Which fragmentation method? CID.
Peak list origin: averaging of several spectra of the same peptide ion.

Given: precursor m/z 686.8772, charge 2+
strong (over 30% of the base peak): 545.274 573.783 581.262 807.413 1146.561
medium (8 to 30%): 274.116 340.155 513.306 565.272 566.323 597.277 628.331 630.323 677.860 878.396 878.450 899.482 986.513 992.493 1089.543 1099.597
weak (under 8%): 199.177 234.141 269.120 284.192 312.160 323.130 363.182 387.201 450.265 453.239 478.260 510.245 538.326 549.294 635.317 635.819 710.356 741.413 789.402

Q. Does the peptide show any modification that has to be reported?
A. No modifications to list.

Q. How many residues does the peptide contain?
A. 13 amino acid residues.

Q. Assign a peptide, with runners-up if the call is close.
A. LIGPNAPISFESK (99%)

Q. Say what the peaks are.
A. a2 199.177, y2 234.141, int. GPN 269.120, b3 284.192, int. GPNA 340.155, y3 363.182, b5-NH3 478.260, y4 510.245, a6 538.326, y10++ 545.274, b6-NH3 549.294, y11-NH3++ 565.272, b6 566.323, y11++ 573.783, y5 597.277, y12++ 630.323, parent-H2O++ 677.860, y6 710.356, y7-H2O 789.402, y7 807.413, y8 878.450, y9 992.493, y10 1089.543, y11 1146.561